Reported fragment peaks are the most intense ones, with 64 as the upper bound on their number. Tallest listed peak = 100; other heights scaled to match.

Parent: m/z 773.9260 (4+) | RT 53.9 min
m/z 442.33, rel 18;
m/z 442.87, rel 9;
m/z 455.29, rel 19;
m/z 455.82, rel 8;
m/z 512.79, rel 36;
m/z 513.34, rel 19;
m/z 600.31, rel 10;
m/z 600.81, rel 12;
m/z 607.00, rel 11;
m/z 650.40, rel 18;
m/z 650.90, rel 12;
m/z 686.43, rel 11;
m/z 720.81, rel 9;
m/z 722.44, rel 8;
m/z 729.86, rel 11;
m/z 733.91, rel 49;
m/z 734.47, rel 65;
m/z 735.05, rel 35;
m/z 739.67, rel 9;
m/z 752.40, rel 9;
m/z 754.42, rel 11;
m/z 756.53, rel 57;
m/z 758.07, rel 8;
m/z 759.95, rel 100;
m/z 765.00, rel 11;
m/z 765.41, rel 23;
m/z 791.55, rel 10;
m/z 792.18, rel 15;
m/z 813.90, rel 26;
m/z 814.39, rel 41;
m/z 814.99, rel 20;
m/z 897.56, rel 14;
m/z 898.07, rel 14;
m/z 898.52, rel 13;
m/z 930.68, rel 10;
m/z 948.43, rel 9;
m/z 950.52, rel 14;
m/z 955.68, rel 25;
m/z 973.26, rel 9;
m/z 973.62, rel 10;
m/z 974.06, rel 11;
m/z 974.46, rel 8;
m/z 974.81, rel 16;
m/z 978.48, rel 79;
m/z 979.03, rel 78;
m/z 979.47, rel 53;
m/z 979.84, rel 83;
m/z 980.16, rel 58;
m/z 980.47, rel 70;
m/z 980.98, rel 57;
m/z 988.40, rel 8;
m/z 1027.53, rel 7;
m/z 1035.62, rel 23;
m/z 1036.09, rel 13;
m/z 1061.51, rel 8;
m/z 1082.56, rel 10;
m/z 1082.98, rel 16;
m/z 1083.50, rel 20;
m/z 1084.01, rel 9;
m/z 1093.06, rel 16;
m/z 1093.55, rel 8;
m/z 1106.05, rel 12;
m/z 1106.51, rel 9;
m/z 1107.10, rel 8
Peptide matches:
#1 [+304.2071]-K[+304.2071]GDDSTSPDDGPLGSGDK[+304.2071]K[+304.2071] (90%)
Formula: C107[13C]28H222N26[15N]8O46
Calculated mass: 3091.6780 Da
Bond coverage: 6 of 18
Protein match: Uncharacterized protein (KY5_2737, A0A291Q8E5)
Taxon: Streptomyces formicae
Measured neutral mass: 3091.675 Da
Explained peaks:
455.29,b3(2+)
512.79,b4(2+)
607.00,b6(2+)
650.40,b7(2+)
733.91,y9(2+)
756.53,b9(2+)
791.55,y10(2+)
814.39,b10(2+)
897.56,y12(2+)
1093.55,b5-18

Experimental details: Biological source: Streptomyces formicae. Conditions of this sample: material: whole-cell biomass; medium: SFM agar; time: 5 days growth. Cleavage enzyme: trypsin. The instrument in this experiment was Orbitrap Eclipse; ions were fragmented by CID. Expect fragment mass errors of up to 0.5 m/z.